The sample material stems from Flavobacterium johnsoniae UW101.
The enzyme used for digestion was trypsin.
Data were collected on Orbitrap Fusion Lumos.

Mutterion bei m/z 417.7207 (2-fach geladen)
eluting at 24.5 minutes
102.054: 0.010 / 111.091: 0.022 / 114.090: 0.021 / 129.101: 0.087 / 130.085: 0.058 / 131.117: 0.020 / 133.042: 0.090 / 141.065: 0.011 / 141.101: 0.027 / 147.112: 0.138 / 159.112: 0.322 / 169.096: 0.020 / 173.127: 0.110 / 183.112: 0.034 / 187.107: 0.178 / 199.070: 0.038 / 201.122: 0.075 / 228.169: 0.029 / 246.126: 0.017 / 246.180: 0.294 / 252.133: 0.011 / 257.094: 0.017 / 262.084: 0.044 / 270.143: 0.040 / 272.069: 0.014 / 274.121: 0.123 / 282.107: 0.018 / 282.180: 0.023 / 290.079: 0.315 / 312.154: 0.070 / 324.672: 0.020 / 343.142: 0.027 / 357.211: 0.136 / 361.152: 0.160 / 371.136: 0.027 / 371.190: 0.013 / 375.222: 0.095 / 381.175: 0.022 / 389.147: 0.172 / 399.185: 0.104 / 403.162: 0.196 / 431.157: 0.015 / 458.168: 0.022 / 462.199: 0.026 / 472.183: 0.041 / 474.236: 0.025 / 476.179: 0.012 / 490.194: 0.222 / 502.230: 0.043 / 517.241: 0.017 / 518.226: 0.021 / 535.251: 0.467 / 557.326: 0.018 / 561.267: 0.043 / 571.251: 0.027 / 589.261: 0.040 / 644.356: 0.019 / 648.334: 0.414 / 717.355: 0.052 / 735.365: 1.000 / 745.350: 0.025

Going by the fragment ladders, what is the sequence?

Precursor m/z 417.7207, charge 2+, neutral mass 833.427 Da.

y series, C-terminal end first, starting from the mass of water plus a proton (19.018):
y1 147.112: +128.094 = K
y2 246.180: +99.068 = V
y3 375.222: +129.042 = E
y4 535.251: +160.029 = C(+57.02)
y5 648.334: +113.083 = L/I
y6 735.365: +87.031 = S
Going from the last y ion to the whole peptide (MH+): 99.07 = V

From the N-terminus, the b series, with one proton (1.007) as its origin:
b2 187.107: +186.100 = a mass that would fit S + V
b(n) 589.261: +402.154 = a gap of unknown composition
From the last b ion to the whole peptide (MH+, less water): 227.16 = a mass that would fit K + V

So the match is VSLC[+57.0215]EVK, and its mass works out to 833.432 Da. These steps cannot tell L from I.

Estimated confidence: 99%
Interpreted peaks: 735.365 (y(6)); 535.251 (y(4)); 648.334 (y(5)); 159.112 (a(2)); 290.079 (int(C[+57.0215]E)); 246.180 (y(2)); 490.194 (int(SLC[+57.0215]E)); 403.162 (int(LC[+57.0215]E)); 187.107 (b(2)); 389.147 (int(C[+57.0215]EV)); 361.152 (int(SLC[+57.0215])); 147.112 (y(1)); 357.211 (y(3)-H2O); 274.121 (int(LC[+57.0215])); 173.127 (int(SL-CO)); 375.222 (y(3)); 133.042 (immonium C(cam)); 129.101 (y(1)-H2O); 201.122 (int(SL)); 130.085 (y(1)-NH3); 717.355 (y(6)-H2O); 262.084 (int(C[+57.0215]E-CO)); 502.230 (int(LC[+57.0215]EV)); 561.267 (a(5)); 589.261 (b(5)); 183.112 (int(SL-H2O)); 228.169 (y(2)-H2O); 371.136 (int(C[+57.0215]EV-H2O)); 343.142 (int(SLC[+57.0215]-H2O)); 571.251 (b(5)-H2O); 282.180 (b(3)-H2O); 518.226 (y(4)-NH3); 169.096 (b(2)-H2O); 324.672 (y(5)^2); 517.241 (y(4)-H2O); 246.126 (int(LC[+57.0215]-CO)); 272.069 (int(C[+57.0215]E-H2O)); 102.054 (immonium E)